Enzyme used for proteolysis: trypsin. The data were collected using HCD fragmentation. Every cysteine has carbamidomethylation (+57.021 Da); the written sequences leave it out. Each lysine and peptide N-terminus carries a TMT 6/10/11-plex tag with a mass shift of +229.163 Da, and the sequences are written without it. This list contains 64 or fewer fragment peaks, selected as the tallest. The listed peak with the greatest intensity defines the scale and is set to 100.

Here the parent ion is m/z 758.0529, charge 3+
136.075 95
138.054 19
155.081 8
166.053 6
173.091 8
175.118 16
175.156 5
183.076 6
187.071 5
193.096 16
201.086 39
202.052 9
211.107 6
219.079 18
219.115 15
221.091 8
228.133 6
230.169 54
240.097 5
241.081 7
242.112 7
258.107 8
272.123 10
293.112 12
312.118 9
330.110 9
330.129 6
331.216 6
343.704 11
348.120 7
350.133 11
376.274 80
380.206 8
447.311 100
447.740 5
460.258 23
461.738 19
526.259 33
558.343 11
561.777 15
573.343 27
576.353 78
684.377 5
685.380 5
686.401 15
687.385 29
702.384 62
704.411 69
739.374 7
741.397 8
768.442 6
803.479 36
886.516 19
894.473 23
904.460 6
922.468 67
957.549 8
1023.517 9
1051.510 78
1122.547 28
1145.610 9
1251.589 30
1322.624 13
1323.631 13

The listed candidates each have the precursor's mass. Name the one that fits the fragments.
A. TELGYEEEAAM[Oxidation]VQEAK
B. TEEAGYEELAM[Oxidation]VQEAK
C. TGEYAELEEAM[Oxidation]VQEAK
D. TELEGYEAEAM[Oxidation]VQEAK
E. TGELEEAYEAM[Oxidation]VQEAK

D

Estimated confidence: 0.99
Peak annotations: 376.274 y1; 447.311 y2; 576.353 y3; 704.411 y4; 803.479 y5; 331.216 b1; 460.258 b2; 573.343 b3; 702.384 b4; 922.468 b6; 1051.510 b7; 1122.547 b8; 1251.589 b9; 1322.624 b10; 558.343 y3-H2O; 686.401 y4-H2O; 687.385 y4-NH3; 343.704 y4-H2O++; 886.516 y6-CH4SO; 957.549 y7-CH4SO; 684.377 b4-H2O; 741.397 b5-H2O; 904.460 b6-H2O; 894.473 a6; 1023.517 a7; 173.091 internal EA-CO; 183.076 internal EA-H2O; 187.071 internal EG; 193.096 internal GY-CO; 201.086 internal EA; 219.079 internal AM[Oxidation]; 221.091 internal GY; 228.133 internal VQ; 240.097 internal QE-H2O; 258.107 internal QE; 272.123 internal AEA; 293.112 internal YE; 312.118 internal EAE-H2O; 330.110 internal EAM[Oxidation]-H2O; 330.129 internal EAE; 348.120 internal EAM[Oxidation]; 350.133 internal EGY; 136.075 Y immonium; 230.169 tag ion; 1323.631 b10 M+1